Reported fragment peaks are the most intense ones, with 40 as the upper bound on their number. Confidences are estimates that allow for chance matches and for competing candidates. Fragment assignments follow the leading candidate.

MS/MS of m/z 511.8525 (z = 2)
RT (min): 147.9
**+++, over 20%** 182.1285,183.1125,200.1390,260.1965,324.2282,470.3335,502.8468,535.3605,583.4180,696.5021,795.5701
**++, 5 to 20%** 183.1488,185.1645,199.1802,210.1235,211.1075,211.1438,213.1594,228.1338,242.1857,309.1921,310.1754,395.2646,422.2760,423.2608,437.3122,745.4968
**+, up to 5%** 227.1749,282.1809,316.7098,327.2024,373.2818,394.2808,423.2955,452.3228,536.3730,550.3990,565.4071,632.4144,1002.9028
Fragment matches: 183.1488 (internal IP-CO); 185.1645 (internal VI-CO); 199.1802 (internal II-CO); 200.1390 (a2+); 210.1235 (b2-H2O+); 211.1075 (b2-NH3+); 211.1438 (internal IP); 213.1594 (internal VI); 227.1749 (internal II); 228.1338 (b2+); 242.1857 (y2-H2O+); 260.1965 (y2+); 309.1921 (b3-H2O+); 310.1754 (b3-NH3+); 324.2282 (internal IIP); 327.2024 (b3+); 373.2818 (y3+); 422.2760 (b4-H2O+); 423.2608 (b4-NH3+); 423.2955 (internal VIIP); 437.3122 (internal IIPI); 452.3228 (y4-H2O+); 470.3335 (y4+); 502.8468 (precursor-H2O++); 535.3605 (b5-H2O+); 583.4180 (y5+); 632.4144 (b6-H2O+); 696.5021 (y6+); 745.4968 (b7-H2O+); 795.5701 (y7+)
Best hit: QVVIIPILK
Assignment confidence: 0.99
Modified residues: none
Monoisotopic mass: 1021.6900 Da
Precursor mass error: +0.5 ppm
Explained intensity: 86%
Cleavages seen: 6 of 8
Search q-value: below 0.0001
Protein: Proline--tRNA ligase (proS, Q8KCD1)
Order not shown by the fragments: Q1-V2, L8-K9

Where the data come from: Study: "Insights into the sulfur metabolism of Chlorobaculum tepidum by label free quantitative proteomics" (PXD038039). Organism: Chlorobaculum tepidum TLS. Sample details: material: whole cell lysate; time: 40 hours post incubation. The protein sample was treated with trypsin for digestion. These are HCD spectra.